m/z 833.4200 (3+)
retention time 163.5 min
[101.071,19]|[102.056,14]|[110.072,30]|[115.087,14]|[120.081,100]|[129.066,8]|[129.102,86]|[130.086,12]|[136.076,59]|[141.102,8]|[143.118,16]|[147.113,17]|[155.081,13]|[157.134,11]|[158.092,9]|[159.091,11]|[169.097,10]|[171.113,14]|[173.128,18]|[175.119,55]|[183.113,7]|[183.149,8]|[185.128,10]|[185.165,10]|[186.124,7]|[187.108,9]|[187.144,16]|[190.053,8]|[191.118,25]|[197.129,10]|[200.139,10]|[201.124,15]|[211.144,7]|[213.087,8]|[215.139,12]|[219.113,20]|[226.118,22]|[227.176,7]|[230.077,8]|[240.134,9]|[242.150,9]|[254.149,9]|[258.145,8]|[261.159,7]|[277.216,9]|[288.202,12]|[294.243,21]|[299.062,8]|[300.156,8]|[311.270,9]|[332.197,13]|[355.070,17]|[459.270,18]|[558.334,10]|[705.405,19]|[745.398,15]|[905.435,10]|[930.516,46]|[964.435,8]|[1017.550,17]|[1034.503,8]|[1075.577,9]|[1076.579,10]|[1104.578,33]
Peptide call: AFLAC(cam)KVDEFNVSSPQFVGNLR
Assignment confidence: 99%
Chemical formula: C112H172N30O33S; Monoisotopic mass: 2497.2424 Da; Explained intensity: 38%; Neutral mass: 2497.238 Da
Labelled peaks: 101.071 [imm(Q)], 102.056 [imm(E)], 120.081 [imm(F)], 158.092 [y1-NH3], 175.119 [y1], 191.118 [a2], 219.113 [b2], 288.202 [y2], 332.197 [b3], 459.270 [y4], 558.334 [y5], 705.405 [y6], 930.516 [y8], 1017.550 [y9], 1034.503 [b9], 1104.578 [y10]

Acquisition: Material from Homo sapiens was analysed. Experimental condition: material: peripheral blood mononuclear cells; treatment: inflammatory stimulation; extract: nuclear proteins; method: Q Exactive LC-MS/MS. Ion dissociation was performed by HCD.